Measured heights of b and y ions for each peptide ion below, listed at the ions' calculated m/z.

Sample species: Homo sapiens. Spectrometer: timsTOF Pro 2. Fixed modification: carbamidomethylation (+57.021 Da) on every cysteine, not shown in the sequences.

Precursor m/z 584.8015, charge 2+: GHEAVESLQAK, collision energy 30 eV
(346.21, 100) [y3]; (845.47, 92) [y8]; (974.52, 77) [y9];
(710.31, 59) [b7]; (324.13, 43) [b3]; (494.24, 40) [b5];
(774.44, 12) [y7]; (395.17, 9) [b4]

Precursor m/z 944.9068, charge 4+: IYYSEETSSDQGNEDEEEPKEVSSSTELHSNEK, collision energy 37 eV
(656.29, 100) [b5]; (277.15, 93) [b2]; (527.25, 79) [b4];
(522.75, 77) [y9^2+]; (477.23, 74) [y4]; (787.89, 71) [y14^2+];
(856.42, 68) [y7]; (1060.45, 60) [b9]; (1087.49, 49) [y19^2+];
(440.22, 48) [b3]; (957.46, 48) [y8]; (614.29, 47) [y5];
(965.46, 40) [y17^2+]; (836.41, 39) [y15^2+]; (1303.53, 32) [b11];
(973.41, 30) [b8]; (1359.09, 29) [y24^2+]; (1603.64, 24) [b14];
(886.38, 23) [b7]; (785.34, 22) [b6]; (727.37, 11) [y6]

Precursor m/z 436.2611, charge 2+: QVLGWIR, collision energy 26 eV
(531.30, 100) [y4]; (644.39, 98) [y5]; (288.20, 37) [y2];
(474.28, 37) [y3]; (341.22, 33) [b3]; (743.46, 23) [y6]

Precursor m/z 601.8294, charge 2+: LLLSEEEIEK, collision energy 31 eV
(976.48, 100) [y8]; (863.40, 69) [y7]; (647.32, 22) [y5];
(1089.57, 21) [y9]; (340.26, 20) [b3]; (227.18, 19) [b2];
(518.28, 15) [y4]; (776.37, 12) [y6]; (389.24, 11) [y3];
(276.16, 10) [y2]; (427.29, 10) [b4]; (685.38, 10) [b6];
(927.50, 9) [b8]; (556.33, 7) [b5]; (814.42, 2) [b7]

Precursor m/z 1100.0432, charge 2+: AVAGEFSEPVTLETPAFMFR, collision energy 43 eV
(987.48, 100) [b10]; (1088.53, 91) [b11]; (242.15, 90) [b3];
(322.19, 87) [y2]; (662.31, 85) [b7]; (600.30, 82) [y4];
(768.39, 80) [y6]; (575.28, 77) [b6]; (1111.56, 76) [y9];
(998.48, 72) [y8]; (428.21, 58) [b5]; (791.36, 56) [b8];
(453.23, 49) [y3]; (1408.73, 41) [y12]; (1212.61, 32) [y10];
(869.43, 30) [y7]; (1201.61, 14) [b12]

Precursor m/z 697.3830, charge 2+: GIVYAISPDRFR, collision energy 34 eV
(478.29, 100) [y3]; (322.19, 76) [y2]; (504.28, 71) [b5];
(1124.58, 42) [y9]; (961.52, 38) [y8]; (690.37, 26) [y5];
(1072.58, 25) [b10]; (1219.65, 25) [b11]; (777.40, 15) [y6];
(704.40, 13) [b7]; (890.48, 11) [y7]

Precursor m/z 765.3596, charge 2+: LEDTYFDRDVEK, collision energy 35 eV
(908.45, 100) [y7]; (375.22, 98) [y3]; (243.13, 89) [b2];
(761.38, 53) [y6]; (884.37, 53) [b7]; (1155.50, 48) [b9];
(459.21, 41) [b4]; (1383.61, 36) [b11]; (1071.51, 33) [y8];
(1254.56, 29) [b10]; (646.35, 25) [y5]; (1172.56, 24) [y9]

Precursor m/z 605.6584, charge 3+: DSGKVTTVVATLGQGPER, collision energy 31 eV
(788.41, 100) [b8]; (928.48, 60) [y9]; (643.32, 56) [y6];
(458.24, 44) [y4]; (756.41, 43) [b16^2+]; (707.88, 34) [b15^2+];
(322.16, 33) [y6^2+]; (756.40, 32) [y7]; (479.76, 31) [b10^2+];
(487.25, 30) [b5]; (530.29, 28) [b11^2+]; (394.71, 24) [b8^2+];
(689.35, 23) [b7]; (806.95, 22) [y16^2+]; (1027.55, 21) [y10];
(1059.57, 20) [b11]; (887.48, 20) [b9]; (958.52, 18) [b10];
(444.25, 18) [b9^2+]; (857.45, 16) [y8]; (401.21, 16) [y3];
(586.29, 10) [y5]

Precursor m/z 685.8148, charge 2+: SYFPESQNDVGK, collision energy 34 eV
(973.46, 100) [y9]; (251.10, 46) [b2]; (747.36, 40) [y7];
(660.33, 30) [y6]; (398.17, 26) [b3]; (839.36, 22) [b7];
(876.41, 19) [y8]; (532.27, 12) [y5]; (1120.53, 11) [y10]

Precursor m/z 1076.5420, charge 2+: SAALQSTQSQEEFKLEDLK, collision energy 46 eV
(230.11, 100) [b3]; (504.27, 91) [y4]; (874.43, 87) [b9];
(1365.69, 87) [y11]; (745.45, 85) [y6]; (1131.53, 69) [b11];
(617.35, 64) [y5]; (1021.56, 55) [y8]; (787.39, 44) [b8];
(1150.60, 20) [y9]; (1002.49, 18) [b10]

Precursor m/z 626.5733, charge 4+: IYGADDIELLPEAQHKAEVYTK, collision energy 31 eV
(700.86, 100) [y12^2+]; (877.39, 39) [b8]; (878.47, 32) [y15^2+];
(992.52, 32) [y17^2+]; (757.40, 30) [y13^2+]; (411.22, 27) [y3];
(813.95, 26) [y14^2+]; (1174.62, 23) [y10]; (552.30, 19) [y9^2+];
(652.34, 18) [y11^2+]; (833.41, 17) [b15^2+]; (990.48, 17) [b9];
(419.74, 17) [y7^2+]; (748.35, 17) [b7]; (520.24, 16) [b5];
(1085.55, 13) [y19^2+]; (587.81, 13) [y10^2+]; (510.29, 13) [y4];
(1103.56, 13) [b10]; (248.16, 12) [y2]; (710.37, 12) [y6];
(277.15, 12) [b2]; (639.33, 11) [y5]; (975.53, 10) [y8];
(1103.58, 10) [y9]; (635.27, 10) [b6]; (838.47, 7) [y7];
(1400.72, 3) [y12]

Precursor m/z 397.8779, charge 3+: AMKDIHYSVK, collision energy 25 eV
(496.28, 100) [y4]; (861.45, 97) [y7]; (431.23, 86) [y7^2+];
(317.17, 73) [y5^2+]; (473.73, 69) [b8^2+]; (560.79, 68) [y9^2+];
(746.42, 60) [y6]; (333.21, 59) [y3]; (495.27, 57) [y8^2+];
(559.29, 55) [b5]; (348.68, 47) [b6^2+]; (446.21, 44) [b4];
(989.54, 38) [y8]; (696.35, 29) [b6]; (633.34, 18) [y5];
(946.45, 8) [b8]

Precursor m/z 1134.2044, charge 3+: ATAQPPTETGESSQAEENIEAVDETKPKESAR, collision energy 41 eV
(665.85, 100) [y12^2+]; (372.19, 79) [b4]; (469.24, 77) [b5];
(1083.50, 71) [b11]; (1459.74, 59) [y13]; (1303.11, 47) [y24^2+];
(1515.21, 47) [y28^2+]; (1159.56, 40) [y21^2+]; (796.38, 28) [b8];
(244.13, 26) [b3]